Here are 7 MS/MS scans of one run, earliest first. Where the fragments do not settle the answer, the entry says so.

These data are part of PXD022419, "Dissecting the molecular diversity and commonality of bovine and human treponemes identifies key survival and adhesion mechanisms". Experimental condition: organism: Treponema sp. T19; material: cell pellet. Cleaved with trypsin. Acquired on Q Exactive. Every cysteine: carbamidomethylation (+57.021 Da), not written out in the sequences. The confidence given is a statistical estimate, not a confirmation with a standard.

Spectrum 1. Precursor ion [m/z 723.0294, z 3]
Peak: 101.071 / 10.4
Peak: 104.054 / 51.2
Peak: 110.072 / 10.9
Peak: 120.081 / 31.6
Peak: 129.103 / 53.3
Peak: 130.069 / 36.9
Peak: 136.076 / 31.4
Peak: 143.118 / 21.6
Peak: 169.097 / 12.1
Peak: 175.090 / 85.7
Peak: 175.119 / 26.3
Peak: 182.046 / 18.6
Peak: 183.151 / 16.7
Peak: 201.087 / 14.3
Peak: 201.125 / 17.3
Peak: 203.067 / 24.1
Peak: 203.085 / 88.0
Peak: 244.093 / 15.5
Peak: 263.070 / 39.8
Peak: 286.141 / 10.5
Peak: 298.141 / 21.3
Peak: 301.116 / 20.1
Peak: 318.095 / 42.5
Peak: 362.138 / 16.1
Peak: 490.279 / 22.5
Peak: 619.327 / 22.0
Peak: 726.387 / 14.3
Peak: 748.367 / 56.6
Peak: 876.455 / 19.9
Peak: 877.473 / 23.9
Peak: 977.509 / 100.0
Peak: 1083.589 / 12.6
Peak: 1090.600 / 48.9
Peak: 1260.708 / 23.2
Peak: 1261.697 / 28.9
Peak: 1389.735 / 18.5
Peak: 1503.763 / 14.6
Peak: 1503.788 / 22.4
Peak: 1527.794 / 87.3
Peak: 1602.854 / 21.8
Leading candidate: MAVDM[+15.9949]VNEGLITKEEAIMR isolated at M+1
Probability: 98%
Molecular formula: C90H156N24O31S3 | Cleavages seen: 12 of 18
Peak assignments:
* 175.119 = y(1)
* 490.279 = y(4)
* 619.327 = y(5)
* 748.367 = y(6)
* 876.455 = y(7)
* 977.509 = y(8)
* 1090.600 = y(9)
* 1260.708 = y(11)
* 1389.735 = y(12)
* 1503.788 = y(13)
* 1602.854 = y(14)
* 203.085 = b(2)
* 175.090 = a(2)
* 201.087 = EA internal
* 244.093 = NE internal
* 263.070 = DM[+15.9949] internal
* 286.141 = AVD internal
* 301.116 = NEG internal
* 362.138 = VDM[+15.9949] internal
* 104.054 = immonium M

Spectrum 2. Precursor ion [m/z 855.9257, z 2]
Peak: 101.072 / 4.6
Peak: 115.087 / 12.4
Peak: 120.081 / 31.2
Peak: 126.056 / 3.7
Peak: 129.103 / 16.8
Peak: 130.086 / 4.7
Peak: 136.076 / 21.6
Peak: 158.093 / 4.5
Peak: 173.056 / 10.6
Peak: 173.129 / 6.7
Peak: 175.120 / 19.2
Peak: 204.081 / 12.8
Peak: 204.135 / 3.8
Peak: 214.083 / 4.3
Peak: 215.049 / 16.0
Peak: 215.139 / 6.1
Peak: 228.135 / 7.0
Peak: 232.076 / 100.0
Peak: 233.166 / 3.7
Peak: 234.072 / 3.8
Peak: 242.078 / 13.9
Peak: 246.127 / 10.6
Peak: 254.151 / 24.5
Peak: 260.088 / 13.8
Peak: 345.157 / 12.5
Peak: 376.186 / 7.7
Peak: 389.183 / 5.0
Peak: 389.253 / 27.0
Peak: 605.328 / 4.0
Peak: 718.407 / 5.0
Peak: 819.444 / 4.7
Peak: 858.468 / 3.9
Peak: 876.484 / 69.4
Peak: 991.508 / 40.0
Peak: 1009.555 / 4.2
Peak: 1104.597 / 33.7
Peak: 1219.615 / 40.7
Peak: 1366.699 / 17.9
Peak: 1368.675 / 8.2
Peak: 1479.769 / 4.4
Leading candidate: ACIFDLDGTLTD[+14.0157]TVR
Probability: 75%
Other candidates: something unlisted, 25%
Peak assignments:
* 175.120 = y(1)
* 605.328 = y(5)
* 718.407 = y(6)
* 819.444 = y(7)
* 876.484 = y(8)
* 991.508 = y(9)
* 1104.597 = y(10)
* 1219.615 = y(11)
* 1366.699 = y(12)
* 1479.769 = y(13)
* 232.076 = b(2)
* 345.157 = b(3)
* 158.093 = y(1)-NH3
* 858.468 = y(8)-H2O
* 204.081 = a(2)
* 173.056 = DG internal
* 215.139 = TL internal
* 376.186 = IFD internal
* 120.081 = immonium F

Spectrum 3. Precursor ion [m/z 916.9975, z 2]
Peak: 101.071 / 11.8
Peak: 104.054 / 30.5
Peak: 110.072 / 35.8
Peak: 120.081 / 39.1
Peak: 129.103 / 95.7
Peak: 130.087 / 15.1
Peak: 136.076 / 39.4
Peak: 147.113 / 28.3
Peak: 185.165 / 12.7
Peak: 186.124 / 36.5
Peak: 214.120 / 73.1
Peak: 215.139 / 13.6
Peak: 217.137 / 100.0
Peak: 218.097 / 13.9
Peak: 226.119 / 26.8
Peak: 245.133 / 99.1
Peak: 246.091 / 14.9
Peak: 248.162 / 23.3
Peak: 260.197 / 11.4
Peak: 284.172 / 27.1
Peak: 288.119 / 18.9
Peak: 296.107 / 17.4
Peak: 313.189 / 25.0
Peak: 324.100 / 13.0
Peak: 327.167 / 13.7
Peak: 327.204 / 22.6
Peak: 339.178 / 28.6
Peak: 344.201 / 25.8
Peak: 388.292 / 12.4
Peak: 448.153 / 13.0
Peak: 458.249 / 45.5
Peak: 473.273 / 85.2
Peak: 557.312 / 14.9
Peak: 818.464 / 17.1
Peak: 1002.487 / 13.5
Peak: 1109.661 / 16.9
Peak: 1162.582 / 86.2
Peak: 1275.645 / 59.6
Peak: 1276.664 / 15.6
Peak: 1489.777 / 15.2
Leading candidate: MLVNVLTAGDDVSEKLK isolated at M+1
Probability: 99%
Molecular formula: C79H138N20O27S | Cleavages seen: 8 of 16
Peak assignments:
* 147.113 = y(1)
* 260.197 = y(2)
* 388.292 = y(3)
* 818.464 = y(7)
* 245.133 = b(2)
* 344.201 = b(3)
* 458.249 = b(4)
* 557.312 = b(5)
* 129.103 = y(1)-H2O
* 130.087 = y(1)-NH3
* 217.137 = a(2)
* 313.189 = VNV internal
* 327.204 = LVN internal
* 104.054 = immonium M

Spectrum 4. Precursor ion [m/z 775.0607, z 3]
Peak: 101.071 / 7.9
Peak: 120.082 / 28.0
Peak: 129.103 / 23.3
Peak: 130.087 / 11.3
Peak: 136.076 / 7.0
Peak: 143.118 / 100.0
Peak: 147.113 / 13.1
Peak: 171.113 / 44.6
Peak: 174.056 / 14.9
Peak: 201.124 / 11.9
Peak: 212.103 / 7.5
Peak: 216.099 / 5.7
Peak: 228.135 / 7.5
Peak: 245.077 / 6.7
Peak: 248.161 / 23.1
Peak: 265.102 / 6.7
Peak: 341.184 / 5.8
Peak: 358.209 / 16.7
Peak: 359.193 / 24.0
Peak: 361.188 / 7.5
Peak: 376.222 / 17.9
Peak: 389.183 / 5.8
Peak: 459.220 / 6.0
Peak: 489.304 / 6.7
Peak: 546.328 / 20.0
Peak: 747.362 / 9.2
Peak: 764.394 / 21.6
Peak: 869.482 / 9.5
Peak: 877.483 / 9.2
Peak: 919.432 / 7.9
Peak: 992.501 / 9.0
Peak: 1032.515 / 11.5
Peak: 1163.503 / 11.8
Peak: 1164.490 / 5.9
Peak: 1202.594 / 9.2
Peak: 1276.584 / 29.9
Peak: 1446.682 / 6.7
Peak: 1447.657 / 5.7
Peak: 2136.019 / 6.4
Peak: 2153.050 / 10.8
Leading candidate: AVLNTVRDFADEDIW[+31.9898]GIQTK
Probability: 90%
Molecular formula: C102H159N27O35 | Cleavages seen: 11 of 19
Peak assignments:
* 147.113 = y(1)
* 248.161 = y(2)
* 376.222 = y(3)
* 489.304 = y(4)
* 546.328 = y(5)
* 764.394 = y(6)
* 877.483 = y(7)
* 992.501 = y(8)
* 2153.050 = y(18)
* 171.113 = b(2)
* 869.482 = b(8)
* 1202.594 = b(11)
* 1446.682 = b(13)
* 129.103 = y(1)-H2O
* 130.087 = y(1)-NH3
* 358.209 = y(3)-H2O
* 359.193 = y(3)-NH3
* 747.362 = y(6)-NH3
* 2136.019 = y(18)-NH3
* 143.118 = a(2)
* 201.124 = TV internal
* 216.099 = NT internal
* 228.135 = LN internal
* 245.077 = DE internal
* 389.183 = IW[+31.9898]G internal
* 101.071 = immonium Q
* 120.082 = immonium F

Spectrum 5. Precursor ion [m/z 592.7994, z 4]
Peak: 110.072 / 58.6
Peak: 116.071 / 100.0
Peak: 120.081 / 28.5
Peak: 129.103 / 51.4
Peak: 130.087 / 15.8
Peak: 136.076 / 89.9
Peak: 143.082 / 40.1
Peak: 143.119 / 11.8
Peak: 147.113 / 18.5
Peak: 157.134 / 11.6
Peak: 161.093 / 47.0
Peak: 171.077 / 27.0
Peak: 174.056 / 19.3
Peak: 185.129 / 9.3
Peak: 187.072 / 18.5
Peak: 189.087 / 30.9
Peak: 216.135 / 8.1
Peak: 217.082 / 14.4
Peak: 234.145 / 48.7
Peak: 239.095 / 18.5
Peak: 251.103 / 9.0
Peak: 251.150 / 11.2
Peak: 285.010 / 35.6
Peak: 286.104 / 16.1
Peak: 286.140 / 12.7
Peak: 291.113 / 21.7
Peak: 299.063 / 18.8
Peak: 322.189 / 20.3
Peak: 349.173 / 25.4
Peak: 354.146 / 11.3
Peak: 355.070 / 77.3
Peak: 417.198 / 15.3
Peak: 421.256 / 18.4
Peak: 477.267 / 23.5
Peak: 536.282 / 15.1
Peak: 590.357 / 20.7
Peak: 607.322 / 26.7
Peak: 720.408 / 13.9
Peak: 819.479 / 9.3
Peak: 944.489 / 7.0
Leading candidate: STDAVIHALVSDTDYW[+3.9949]IKDSK
Probability: 30%
Other candidates: something unlisted, 70%
Peak assignments:
* 147.113 = y(1)
* 234.145 = y(2)
* 349.173 = y(3)
* 477.267 = y(4)
* 590.357 = y(5)
* 189.087 = b(2)
* 129.103 = y(1)-H2O
* 130.087 = y(1)-NH3
* 216.135 = y(2)-H2O
* 171.077 = b(2)-H2O
* 286.104 = b(3)-H2O
* 161.093 = a(2)
* 286.140 = DAV internal
* 322.189 = IHA internal
* 421.256 = AVIH internal
* 110.072 = immonium H
* 136.076 = immonium Y

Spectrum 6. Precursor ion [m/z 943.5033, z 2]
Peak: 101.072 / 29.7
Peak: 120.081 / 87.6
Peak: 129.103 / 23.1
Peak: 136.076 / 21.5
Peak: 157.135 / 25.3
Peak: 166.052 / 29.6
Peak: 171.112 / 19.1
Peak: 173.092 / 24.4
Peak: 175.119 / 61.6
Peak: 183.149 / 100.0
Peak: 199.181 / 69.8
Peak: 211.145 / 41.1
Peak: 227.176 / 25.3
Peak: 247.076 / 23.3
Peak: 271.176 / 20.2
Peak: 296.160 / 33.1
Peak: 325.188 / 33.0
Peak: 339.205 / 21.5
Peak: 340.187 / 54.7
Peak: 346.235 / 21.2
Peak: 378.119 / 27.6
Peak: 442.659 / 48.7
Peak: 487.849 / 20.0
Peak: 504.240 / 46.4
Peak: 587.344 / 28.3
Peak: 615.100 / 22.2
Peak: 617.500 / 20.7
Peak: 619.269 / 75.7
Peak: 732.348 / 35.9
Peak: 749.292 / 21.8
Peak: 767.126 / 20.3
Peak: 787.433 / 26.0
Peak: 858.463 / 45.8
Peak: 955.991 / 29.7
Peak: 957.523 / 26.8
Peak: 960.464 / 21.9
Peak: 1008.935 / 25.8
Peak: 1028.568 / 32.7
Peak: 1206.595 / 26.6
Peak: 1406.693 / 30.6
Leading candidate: LLNPIEFVDLLN[+0.9840]GGNEK
Probability: 90%
Molecular formula: C85H136N20O28 | Cleavages seen: 6 of 16
Peak assignments:
* 504.240 = y(5)
* 619.269 = y(6)
* 732.348 = y(7)
* 960.464 = y(9)
* 1206.595 = y(11)
* 227.176 = b(2)
* 129.103 = y(1)-H2O
* 199.181 = a(2)
* 325.188 = LNP internal
* 340.187 = PIE internal
* 120.081 = immonium F

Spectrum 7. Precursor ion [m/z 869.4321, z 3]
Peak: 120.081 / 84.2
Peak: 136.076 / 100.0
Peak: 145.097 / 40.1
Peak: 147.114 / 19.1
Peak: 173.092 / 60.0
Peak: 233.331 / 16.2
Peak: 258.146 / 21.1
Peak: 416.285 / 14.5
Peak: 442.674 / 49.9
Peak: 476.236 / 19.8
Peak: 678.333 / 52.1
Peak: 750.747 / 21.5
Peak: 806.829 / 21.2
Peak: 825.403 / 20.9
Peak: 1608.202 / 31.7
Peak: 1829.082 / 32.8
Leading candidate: TAIAAADAGTALTYLDNFFTTAEEK isolated at M+1
Probability: 60%
Other candidates: something unlisted, 40%
Peak assignments:
* 147.114 = y(1)
* 476.236 = y(4)
* 678.333 = y(6)
* 825.403 = y(7)
* 173.092 = b(2)
* 258.146 = y(2)-H2O
* 145.097 = a(2)
* 120.081 = immonium F
* 136.076 = immonium Y